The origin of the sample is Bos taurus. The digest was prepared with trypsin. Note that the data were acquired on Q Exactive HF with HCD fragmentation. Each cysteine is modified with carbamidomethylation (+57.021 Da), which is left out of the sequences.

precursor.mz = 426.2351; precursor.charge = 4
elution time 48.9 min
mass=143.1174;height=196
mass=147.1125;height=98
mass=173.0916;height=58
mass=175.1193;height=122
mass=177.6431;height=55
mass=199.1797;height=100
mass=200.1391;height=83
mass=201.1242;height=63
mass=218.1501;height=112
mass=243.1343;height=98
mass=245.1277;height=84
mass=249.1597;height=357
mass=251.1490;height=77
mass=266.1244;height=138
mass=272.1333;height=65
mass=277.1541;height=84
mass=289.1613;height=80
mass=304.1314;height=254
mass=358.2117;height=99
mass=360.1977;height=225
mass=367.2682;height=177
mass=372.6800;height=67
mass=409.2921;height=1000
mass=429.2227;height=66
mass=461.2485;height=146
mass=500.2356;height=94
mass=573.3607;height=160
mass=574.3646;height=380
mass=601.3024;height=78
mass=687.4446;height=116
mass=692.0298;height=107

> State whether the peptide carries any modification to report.
The answer is no.

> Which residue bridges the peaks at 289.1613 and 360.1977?
It works out to 71.0364, which fits alanine (A) (residue mass 71.0371).

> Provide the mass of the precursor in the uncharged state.
Neutral mass: 1700.911 Da; formula: (m/z − 1.00728) × 4.

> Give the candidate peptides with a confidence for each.
HQPHPFLLLGTTANR (99%)

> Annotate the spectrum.
y1 = 175.1193, b2 = 266.1244, y2-NH3 = 272.1333, y2 = 289.1613, int(PFL) = 358.2117, y3 = 360.1977, b6++ = 372.6800, b7++ = 429.2227, y4 = 461.2485, b4 = 500.2356, y6-H2O = 601.3024

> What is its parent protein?
GDP-mannose pyrophosphorylase A (GMPPA, A0A3Q1LUY6), residues 132 to 146.

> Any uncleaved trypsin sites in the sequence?
No.